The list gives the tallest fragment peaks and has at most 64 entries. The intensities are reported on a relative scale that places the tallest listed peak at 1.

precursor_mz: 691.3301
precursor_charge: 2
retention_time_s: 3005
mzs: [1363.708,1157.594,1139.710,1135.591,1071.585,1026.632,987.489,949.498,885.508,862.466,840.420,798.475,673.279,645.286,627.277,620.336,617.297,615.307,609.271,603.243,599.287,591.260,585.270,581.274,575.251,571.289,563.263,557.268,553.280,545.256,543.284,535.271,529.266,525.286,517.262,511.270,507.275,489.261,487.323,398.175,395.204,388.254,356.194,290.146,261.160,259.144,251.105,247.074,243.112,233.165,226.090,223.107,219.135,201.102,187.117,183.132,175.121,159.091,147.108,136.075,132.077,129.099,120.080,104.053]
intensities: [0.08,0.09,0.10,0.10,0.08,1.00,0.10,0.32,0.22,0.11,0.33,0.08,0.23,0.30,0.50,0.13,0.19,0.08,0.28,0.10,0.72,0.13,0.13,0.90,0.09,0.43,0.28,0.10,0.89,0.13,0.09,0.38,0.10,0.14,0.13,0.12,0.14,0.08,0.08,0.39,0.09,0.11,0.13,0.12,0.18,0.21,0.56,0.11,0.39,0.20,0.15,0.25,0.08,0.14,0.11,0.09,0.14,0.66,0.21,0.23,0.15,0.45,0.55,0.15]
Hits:
  MDWSDM(ox)LVQLK | fairly confident, 90%
Calculated monoisotopic mass: 1380.6418 Da; Matched intensity: 14%; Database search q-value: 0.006; Observed mass: 1380.646 Da; Order not shown by the fragments: M1-D2, D5-L7, Q9-K11
Annotation:
m/z 104.053: imm. M
m/z 159.091: imm. W
m/z 247.074: b2
m/z 388.254: y3
m/z 487.323: y4
m/z 617.297: y10-NH3^2
m/z 798.475: y7-CH4SO
m/z 862.466: y7
m/z 885.508: y8-CH4SO
m/z 949.498: y8
m/z 1071.585: y9-CH4SO

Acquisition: The digestion used trypsin.